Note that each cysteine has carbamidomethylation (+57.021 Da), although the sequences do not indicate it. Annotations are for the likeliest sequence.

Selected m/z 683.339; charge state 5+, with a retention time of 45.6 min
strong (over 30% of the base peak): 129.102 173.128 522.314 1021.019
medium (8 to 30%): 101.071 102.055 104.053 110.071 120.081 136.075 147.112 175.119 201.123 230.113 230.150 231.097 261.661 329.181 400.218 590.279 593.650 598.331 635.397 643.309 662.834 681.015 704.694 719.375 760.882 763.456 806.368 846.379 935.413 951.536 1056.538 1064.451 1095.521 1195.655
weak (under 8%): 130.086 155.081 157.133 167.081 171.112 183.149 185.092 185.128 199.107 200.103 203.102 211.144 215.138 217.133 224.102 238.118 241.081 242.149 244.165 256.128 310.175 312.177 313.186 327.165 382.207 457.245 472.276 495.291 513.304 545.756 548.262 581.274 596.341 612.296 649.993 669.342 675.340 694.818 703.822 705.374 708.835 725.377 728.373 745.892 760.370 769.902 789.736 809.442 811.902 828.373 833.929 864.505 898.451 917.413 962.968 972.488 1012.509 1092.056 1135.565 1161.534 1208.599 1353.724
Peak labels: 522.314 y4, 173.128 a2, 1021.019 y18²⁺, 101.071 immonium Q, 681.015 y18³⁺, 635.397 y5, 201.123 b2, 400.218 b4, 329.181 b3, 704.694 y19³⁺, 1195.655 y10, 261.661 y4²⁺, 102.055 immonium E, 231.097 int(TE), 1056.538 y19²⁺, 175.119 y1, 598.331 y10²⁺, 120.081 immonium F, 763.456 y6, 951.536 y8, 104.053 immonium M, 230.113 int(QT), 110.071 immonium H, 513.304 b5, 864.505 y7, 183.149 int(IP-CO), 789.736 y22³⁺, 185.128 int(AL), 745.892 y13²⁺, 167.081 int(PS-H2O), 1012.509 y18-NH3²⁺, 256.128 int(PSA), 215.138 int(LT), 203.102 int(TE-CO), 185.092 int(PS), 200.103 int(QA), 242.149 int(LQ), 211.144 int(IP), 728.373 y20³⁺, 1135.565 y21²⁺, 327.165 int(PSAA), 495.291 b5-H2O, 725.377 b7-H2O, 313.186 int(LQA), 972.488 y17²⁺, 155.081 int(GP), 157.133 int(AL-CO), 1092.056 y20²⁺, 1353.724 y12, 382.207 b4-H2O, 238.118 int(PSA-H2O), 596.341 b6-H2O, 312.177 y2
Call: SLQALTEMDGPSAAPSQTHHSAPFSTQIPLHR
Estimated confidence: firm
Elemental formula: C147H230N44O48S; Explained intensity: 61%; Residues the ladder does not order: S1-L2, T6-G10, S16-H19, S21-A22, P23-F24, P29-L30

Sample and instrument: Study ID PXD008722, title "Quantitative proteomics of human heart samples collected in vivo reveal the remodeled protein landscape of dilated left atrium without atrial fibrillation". The sample comes from Homo sapiens. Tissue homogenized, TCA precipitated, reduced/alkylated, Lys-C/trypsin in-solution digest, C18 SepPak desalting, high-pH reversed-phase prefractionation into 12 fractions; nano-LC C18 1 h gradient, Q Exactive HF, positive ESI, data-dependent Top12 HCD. Sample conditions: material: right atrium biopsy; clinical group: mitral valve regurgitation; fraction: 3. Protease for the digest: trypsin. Frag. method: HCD.